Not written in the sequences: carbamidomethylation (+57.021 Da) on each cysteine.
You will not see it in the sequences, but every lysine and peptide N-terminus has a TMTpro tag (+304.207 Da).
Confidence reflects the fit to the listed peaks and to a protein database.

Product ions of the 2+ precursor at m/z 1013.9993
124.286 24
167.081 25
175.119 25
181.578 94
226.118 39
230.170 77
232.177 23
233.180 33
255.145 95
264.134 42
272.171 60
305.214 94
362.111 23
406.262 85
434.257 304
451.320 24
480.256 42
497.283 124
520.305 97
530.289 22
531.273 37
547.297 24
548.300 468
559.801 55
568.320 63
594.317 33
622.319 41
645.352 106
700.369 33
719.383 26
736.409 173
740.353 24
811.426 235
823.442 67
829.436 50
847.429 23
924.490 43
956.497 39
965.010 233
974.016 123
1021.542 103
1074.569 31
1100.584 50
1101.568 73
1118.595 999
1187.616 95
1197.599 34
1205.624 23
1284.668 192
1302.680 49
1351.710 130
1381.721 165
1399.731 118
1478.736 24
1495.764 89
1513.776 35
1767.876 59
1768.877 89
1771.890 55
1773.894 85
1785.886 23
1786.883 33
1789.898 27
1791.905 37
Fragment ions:
175.119  y1 +R
272.171  y2 +P
497.283  y4 +PQ
568.320  y5 +A
736.409  y7 +PA
823.442  y8 +S
924.490  y9 +T
1021.542  y10 +P
1118.595  y11 +P
559.801  y11++
740.353  y14++ +PPS[Phospho]
434.257  b1 +E
548.300  b2 +N
645.352  b3 +P
255.145  y2-NH3
480.256  y4-NH3
719.383  y7-NH3
1100.584  y11-H2O
1101.568  y11-NH3
1187.616  y12-H3PO4
594.317  y12-H3PO4++
1284.668  y13-H3PO4
1381.721  y14-H3PO4
1495.764  y15-H3PO4
530.289  b2-H2O
531.273  b2-NH3
811.426  b5-H3PO4
406.262  a1
520.305  a2
965.010  precursor-H3PO4++
226.118  int. PQ
362.111  int. PPS[Phospho]
305.214  whole tag
Peptide call: ENPPS[Phospho]PPTSPAAPQPR (prob. 99%)
Mods: phosphorylation on S5; Formula: C79[13C]7H137N22[15N]2O30P; Precursor mass error: -0.3 ppm; Taxon: Mus musculus; Measured neutral mass: 2025.984 Da; Residues the ladder does not order: P4-S5, P10-A11, P13-Q14

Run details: Biological source: Mus musculus. Recorded for this sample: material: bone marrow-derived macrophages. The proteins had been digested by trypsin. Instrument: Orbitrap Eclipse, HCD.